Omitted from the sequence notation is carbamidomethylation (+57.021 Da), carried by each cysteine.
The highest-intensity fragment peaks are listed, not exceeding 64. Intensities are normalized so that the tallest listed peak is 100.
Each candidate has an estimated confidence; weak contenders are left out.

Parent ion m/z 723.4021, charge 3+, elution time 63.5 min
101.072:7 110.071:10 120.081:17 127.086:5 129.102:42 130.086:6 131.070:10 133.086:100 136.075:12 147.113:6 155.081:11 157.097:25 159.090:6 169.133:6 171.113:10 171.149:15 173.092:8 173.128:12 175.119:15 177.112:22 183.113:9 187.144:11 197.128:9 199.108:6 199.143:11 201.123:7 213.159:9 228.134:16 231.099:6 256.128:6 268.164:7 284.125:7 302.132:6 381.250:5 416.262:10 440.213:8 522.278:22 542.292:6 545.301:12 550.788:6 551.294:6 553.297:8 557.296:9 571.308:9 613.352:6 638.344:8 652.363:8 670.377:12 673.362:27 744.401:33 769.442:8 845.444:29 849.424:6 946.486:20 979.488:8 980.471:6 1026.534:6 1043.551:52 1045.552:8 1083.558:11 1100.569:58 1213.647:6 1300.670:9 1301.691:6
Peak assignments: none
Candidate sequences: no reliable match
Precursor neutral mass: 2167.184 Da

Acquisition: The sample was digested using trypsin.